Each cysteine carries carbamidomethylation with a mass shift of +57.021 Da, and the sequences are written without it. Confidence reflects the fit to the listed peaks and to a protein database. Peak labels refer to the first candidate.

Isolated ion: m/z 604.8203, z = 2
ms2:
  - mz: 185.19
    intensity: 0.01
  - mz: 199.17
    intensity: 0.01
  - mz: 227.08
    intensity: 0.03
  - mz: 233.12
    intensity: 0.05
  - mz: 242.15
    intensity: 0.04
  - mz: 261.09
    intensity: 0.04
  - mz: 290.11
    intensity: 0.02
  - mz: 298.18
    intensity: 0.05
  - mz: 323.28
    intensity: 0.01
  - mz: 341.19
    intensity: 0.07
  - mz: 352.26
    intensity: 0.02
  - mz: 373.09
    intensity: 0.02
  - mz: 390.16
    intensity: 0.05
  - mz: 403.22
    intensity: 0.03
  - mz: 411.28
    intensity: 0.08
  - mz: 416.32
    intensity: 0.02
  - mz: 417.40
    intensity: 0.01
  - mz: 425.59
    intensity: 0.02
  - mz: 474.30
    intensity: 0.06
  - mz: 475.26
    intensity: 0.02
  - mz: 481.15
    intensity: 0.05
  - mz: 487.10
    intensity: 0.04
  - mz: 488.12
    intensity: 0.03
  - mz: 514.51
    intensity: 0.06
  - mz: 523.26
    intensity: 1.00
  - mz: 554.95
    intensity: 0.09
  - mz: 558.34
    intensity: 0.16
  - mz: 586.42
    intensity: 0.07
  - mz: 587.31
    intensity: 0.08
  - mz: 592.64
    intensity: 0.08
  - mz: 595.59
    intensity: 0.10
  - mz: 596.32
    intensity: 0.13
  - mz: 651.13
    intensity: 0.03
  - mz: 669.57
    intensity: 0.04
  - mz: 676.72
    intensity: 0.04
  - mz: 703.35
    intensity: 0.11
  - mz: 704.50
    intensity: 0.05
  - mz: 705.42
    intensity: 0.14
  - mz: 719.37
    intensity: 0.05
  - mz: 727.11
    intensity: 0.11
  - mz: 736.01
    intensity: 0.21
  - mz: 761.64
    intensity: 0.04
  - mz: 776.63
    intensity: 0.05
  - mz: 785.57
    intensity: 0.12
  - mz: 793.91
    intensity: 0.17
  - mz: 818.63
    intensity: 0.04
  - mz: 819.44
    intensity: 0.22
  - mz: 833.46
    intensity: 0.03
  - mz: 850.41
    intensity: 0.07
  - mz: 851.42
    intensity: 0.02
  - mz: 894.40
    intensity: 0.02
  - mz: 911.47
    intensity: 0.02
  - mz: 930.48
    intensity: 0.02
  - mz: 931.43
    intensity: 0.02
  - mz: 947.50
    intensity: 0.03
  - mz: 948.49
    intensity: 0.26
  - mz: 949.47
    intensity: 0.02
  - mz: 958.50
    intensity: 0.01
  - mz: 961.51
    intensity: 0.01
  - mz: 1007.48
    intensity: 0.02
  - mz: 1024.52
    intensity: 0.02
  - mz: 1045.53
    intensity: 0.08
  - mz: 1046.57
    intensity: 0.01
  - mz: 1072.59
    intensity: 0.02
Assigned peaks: 298.18 (y2 +LR(+10)); 411.28 (y3 +L); 558.34 (y4 +F); 705.42 (y5 +F); 819.44 (y6 +N); 948.49 (y7 +E); 1045.53 (y8 +P); 523.26 (y8^2); 261.09 (b2 +YP); 390.16 (b3 +E); 651.13 (b5 +NF); 1024.52 (b8 +FLL); 931.43 (y7-17); 487.10 (b4-17); 233.12 (a2); 595.59 (p-18^2); 949.47 (y7 iso1); 1046.57 (y8 iso1)
Peptide call: YPENFFLLR(+10)
Reliability: 99%
Next best: nothing close
Mods: a heavy SILAC label on R9
Calculated mass: 1207.6265 Da
Precursor error: -0.4 ppm
Neutral mass: 1207.626 Da

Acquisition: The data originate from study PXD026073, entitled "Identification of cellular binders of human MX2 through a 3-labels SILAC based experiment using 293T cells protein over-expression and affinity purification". Derived from Homo sapiens. Experimental condition: strain: 293T; material: cell lysate; extract: streptavidin affinity purification. The proteins had been digested by trypsin. The instrument in this experiment was LTQ Orbitrap Velos. Low-resolution MS/MS; allow 0.5 m/z on fragment masses.